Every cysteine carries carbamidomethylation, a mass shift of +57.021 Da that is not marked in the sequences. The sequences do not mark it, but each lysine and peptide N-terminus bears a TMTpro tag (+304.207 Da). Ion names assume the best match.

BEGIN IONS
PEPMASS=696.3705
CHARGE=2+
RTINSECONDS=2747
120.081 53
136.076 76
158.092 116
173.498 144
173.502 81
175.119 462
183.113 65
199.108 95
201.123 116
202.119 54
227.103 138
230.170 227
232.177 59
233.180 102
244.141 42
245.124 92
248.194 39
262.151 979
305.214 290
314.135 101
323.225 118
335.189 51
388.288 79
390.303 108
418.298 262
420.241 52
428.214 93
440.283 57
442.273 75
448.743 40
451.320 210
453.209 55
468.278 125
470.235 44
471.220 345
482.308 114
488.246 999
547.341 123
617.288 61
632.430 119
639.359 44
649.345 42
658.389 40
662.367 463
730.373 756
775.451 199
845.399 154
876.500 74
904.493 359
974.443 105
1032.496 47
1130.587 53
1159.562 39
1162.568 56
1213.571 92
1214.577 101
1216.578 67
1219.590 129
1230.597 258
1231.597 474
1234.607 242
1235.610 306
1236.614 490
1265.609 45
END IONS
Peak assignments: 175.119 is y1, 262.151 is y2, 488.246 is y4, 617.288 is y5, 730.373 is y6, 845.399 is y7, 974.443 is y8, 418.298 is b1, 547.341 is b2, 662.367 is b3, 775.451 is b4, 904.493 is b5, 1130.587 is b7, 158.092 is y1-NH3, 244.141 is y2-H2O, 245.124 is y2-NH3, 470.235 is y4-H2O, 471.220 is y4-NH3, 390.303 is a1, 876.500 is a5, 199.108 is internal EP-CO, 227.103 is internal EP, 314.135 is internal PES, 305.214 is whole tag
Peptide call: LEDLEPESR
Estimated probability: 99%
Mods: only the fixed ones
Molecular formula: C53[13C]7H99N13[15N]2O22
Theoretical neutral mass: 1390.7265 Da
Precursor mass error: -0.0 ppm
From protein: Large ribosomal subunit protein mL54 (Mrpl54, A6K8A2)
Organism: Rattus norvegicus

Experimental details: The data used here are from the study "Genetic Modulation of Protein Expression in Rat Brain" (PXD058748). Species sampled: Rattus norvegicus. Sample details: material: whole brain. Cleavage enzyme: trypsin. Mass spectrometer: Orbitrap Fusion. Fragmentation method: HCD.